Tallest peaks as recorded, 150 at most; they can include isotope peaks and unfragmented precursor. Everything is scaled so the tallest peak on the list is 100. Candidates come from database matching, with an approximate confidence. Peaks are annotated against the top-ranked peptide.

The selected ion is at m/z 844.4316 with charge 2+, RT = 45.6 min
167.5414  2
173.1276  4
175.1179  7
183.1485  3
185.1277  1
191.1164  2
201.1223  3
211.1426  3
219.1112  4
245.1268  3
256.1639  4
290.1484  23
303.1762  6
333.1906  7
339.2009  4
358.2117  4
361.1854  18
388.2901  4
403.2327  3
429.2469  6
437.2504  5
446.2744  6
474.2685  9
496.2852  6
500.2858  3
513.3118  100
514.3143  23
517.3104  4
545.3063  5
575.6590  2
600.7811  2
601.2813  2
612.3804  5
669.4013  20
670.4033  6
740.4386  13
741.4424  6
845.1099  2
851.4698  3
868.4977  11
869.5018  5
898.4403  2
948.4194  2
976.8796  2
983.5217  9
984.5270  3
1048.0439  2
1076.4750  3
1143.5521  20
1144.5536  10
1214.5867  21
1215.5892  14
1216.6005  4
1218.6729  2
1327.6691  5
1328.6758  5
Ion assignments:
175.1179 → y(1) +R
303.1762 → y(2) +Q
513.3118 → y(4) +PL
612.3804 → y(5) +V
669.4013 → y(6) +G
740.4386 → y(7) +A
868.4977 → y(8) +Q
983.5217 → y(9) +D
1143.5521 → y(10) +C(+57.02)
1214.5867 → y(11) +A
1327.6691 → y(12) +L
290.1484 → b(3) +AAF
361.1854 → b(4) +A
474.2685 → b(5) +L
545.3063 → b(6) +A
948.4194 → b(9) +C(+57.02)DQ
1076.4750 → b(11) +AG
496.2852 → y(4)-NH3
851.4698 → y(8)-NH3
333.1906 → a(4)
446.2744 → a(5)
517.3104 → a(6)
183.1485 → int PL-CO
185.1277 → int AL
191.1164 → int AF-CO
211.1426 → int PL
219.1112 → int AF
256.1639 → int ALA
339.2009 → int PLQ
403.2327 → int AFAL
514.3143 → y(4) M+1
670.4033 → y(6) M+1
741.4424 → y(7) M+1
869.5018 → y(8) M+1
984.5270 → y(9) M+1
1144.5536 → y(10) M+1
1215.5892 → y(11) M+1
1216.6005 → y(11) M+2
1328.6758 → y(12) M+1
Sequence: AAFALAC(+57.02)DQAGVPLQR
How sure: 0.99
Elemental formula: C73H118N22O22S; Monoisotopic mass: 1686.8512 Da; Mass error: -1.5 ppm; Share of listed intensity explained: 89%; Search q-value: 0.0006; Protein's organism: Mycolicibacterium smegmatis; Termini: one end was not made by the enzyme; Order not shown by the fragments: A1-F3, P13-L14

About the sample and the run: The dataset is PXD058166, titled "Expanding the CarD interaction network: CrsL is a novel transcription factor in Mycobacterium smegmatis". This one is from Mycolicibacterium smegmatis. Conditions of this sample: material: cells; genotype: ApeB-FLAG; treatment: anhydrotetracycline induction; dose: 10 ng/mL anhydrotetracycline; time: stationary phase (24 h); medium: Middlebrook 7H9 with 0.2% glycerol and 0.05% Tween 80; extract: anti-FLAG immunoprecipitation eluate. Protein digestion was performed with trypsin. Acquisition details: instrument Orbitrap Fusion Lumos, fragmentation HCD.